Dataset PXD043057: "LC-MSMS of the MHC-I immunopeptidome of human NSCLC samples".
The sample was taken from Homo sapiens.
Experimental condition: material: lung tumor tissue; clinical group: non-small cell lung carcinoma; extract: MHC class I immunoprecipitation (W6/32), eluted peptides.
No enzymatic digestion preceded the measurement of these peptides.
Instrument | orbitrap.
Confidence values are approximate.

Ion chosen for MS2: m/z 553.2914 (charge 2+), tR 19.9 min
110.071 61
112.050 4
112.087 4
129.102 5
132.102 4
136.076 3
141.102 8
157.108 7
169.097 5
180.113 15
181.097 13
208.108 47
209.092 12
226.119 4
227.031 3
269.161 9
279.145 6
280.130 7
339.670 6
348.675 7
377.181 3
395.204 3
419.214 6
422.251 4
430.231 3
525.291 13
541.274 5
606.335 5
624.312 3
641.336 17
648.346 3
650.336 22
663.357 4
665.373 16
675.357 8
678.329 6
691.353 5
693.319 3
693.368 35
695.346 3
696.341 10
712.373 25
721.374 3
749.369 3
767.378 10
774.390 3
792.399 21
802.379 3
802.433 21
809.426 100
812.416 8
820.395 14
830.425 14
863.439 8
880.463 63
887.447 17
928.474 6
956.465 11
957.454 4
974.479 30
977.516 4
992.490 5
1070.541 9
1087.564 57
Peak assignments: 132.102 -> y1; 269.161 -> y2; 641.336 -> y5; 712.373 -> y6; 809.426 -> y7; 880.463 -> y8; 977.516 -> y9; 226.119 -> b2; 419.214 -> b8++; 974.479 -> b9; 624.312 -> y5-NH3; 695.346 -> y6-NH3; 792.399 -> y7-NH3; 863.439 -> y8-NH3; 208.108 -> b2-H2O; 209.092 -> b2-NH3; 279.145 -> b3-H2O; 280.130 -> b3-NH3; 377.181 -> b4-NH3; 691.353 -> b7-NH3; 820.395 -> b8-NH3; 956.465 -> b9-H2O; 957.454 -> b9-NH3; 141.102 -> int PA-CO; 169.097 -> int PA; 541.274 -> int PASRE; 678.329 -> int PASREH; 110.071 -> imm. H; 112.087 -> imm. R-NH3
Potential peptides:
#1 QPAPASREHL [0.99]
PTMs: none
Share of listed intensity explained: 59%
Cleavages seen: 7 of 9
Observed mass: 1104.568 Da